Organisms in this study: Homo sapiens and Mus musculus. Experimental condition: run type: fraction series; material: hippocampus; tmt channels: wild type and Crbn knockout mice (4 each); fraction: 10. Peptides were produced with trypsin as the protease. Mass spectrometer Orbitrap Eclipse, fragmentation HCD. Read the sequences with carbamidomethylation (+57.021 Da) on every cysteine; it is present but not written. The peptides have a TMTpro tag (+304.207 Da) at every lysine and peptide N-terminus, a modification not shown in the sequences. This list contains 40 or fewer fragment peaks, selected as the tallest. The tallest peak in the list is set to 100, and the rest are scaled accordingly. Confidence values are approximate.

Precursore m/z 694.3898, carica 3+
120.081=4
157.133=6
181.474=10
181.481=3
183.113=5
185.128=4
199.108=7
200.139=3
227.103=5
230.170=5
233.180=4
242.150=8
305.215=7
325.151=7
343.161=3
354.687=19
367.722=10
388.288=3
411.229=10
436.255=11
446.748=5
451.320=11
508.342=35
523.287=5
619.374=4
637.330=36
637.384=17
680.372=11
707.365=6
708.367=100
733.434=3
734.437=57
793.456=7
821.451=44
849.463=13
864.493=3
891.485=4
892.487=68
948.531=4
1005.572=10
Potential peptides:
#1 MSNALAIQVDPEGK (confidence 99%)
Mods: only the fixed ones | Elemental formula: C78[13C]14H155N19[15N]4O28S | Monoisotopic mass: 2080.1484 Da | Cleavages seen: 13 of 13 | Protein: SNW domain-containing protein 1 (Snw1, Q9CSN1) | Organism: Mus musculus | Order not fixed by the main ion series: none
Labelled peaks: 708.367 = b4; 892.487 = b6; 734.437 = y4; 821.451 = b5; 637.330 = b3; 508.342 = y2; 637.384 = y3; 849.463 = y5; 451.320 = y1; 436.255 = b1; 680.372 = a4; 367.722 = y4++; 1005.572 = b7; 242.150 = int(IQ); 305.215 = cleaved tag; 199.108 = int(PE-CO); 793.456 = a5; 157.133 = int(AL-CO); 227.103 = int(PE); 523.287 = b2; 185.128 = int(AL); 948.531 = y6; 619.374 = y3-H2O; 864.493 = a6; 343.161 = int(QVD)